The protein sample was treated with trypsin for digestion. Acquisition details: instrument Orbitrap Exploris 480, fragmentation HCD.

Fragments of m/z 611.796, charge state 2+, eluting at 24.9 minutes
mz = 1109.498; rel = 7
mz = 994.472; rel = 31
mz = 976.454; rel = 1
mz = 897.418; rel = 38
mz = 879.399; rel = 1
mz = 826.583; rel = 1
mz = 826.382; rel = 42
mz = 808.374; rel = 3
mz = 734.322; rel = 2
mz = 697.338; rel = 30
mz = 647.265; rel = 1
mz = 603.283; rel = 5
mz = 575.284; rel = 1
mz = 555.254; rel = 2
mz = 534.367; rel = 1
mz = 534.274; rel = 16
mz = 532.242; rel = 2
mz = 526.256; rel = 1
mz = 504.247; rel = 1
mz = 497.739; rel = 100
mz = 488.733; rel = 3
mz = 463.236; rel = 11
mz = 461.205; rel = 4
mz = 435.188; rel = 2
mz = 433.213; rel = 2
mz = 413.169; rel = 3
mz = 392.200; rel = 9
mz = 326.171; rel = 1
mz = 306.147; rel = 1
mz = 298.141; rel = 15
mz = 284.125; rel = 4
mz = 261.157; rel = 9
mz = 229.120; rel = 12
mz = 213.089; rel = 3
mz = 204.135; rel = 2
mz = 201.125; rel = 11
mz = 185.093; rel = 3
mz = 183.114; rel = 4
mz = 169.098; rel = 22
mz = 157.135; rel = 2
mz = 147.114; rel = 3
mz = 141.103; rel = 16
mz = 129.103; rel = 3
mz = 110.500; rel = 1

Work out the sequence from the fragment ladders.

The precursor, m/z 611.796 with charge state 2+, has neutral mass 1221.577 Da.

With water plus a proton (19.018) as the starting point, the y ladder from the C-terminus reads:
y1 147.114: +128.096 = K
y2 204.135: +57.021 = G
y3 261.157: +57.022 = G
y4 392.200: +131.043 = M
y5 463.236: +71.036 = A
y6 534.274: +71.038 = A
y7 697.338: +163.064 = Y
y8 826.382: +129.044 = E
y9 897.418: +71.036 = A
y10 994.472: +97.054 = P
y11 1109.498: +115.026 = D
Step from the last y ion to MH+: 113.09 = L/I

b series, read from the N-terminus, starting from a proton (1.007):
b2 229.120: +228.113 = a gap that could be D + L/I, or E + V, or M + P
b3 326.171: +97.051 = P
b5 526.256: +200.085 = a gap that could be A + E

Peptide matched to the spectrum: IDPAEYAAMGGK, computed mass 1221.570 Da. The masses do not tell L from I, so that choice is not read from the ladders.

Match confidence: 99%
Ions assigned:
mz,ion
147.114,y1
204.135,y2
261.157,y3
392.200,y4
463.236,y5
534.274,y6
697.338,y7
826.382,y8
897.418,y9
994.472,y10
497.739,y10^2
1109.498,y11
555.254,y11^2
229.120,b2
326.171,b3
526.256,b5
129.103,y1-H2O
808.374,y8-H2O
976.454,y10-H2O
488.733,y10-H2O^2
201.125,a2
603.283,precursor-NH3^2
141.103,internal PA-CO
169.098,internal PA
185.093,internal DP-CO
213.089,internal DP
284.125,internal DPA
298.141,internal PAE
306.147,internal YAA
413.169,internal DPAE
435.188,internal AEYA
461.205,internal PAEY
532.242,internal PAEYA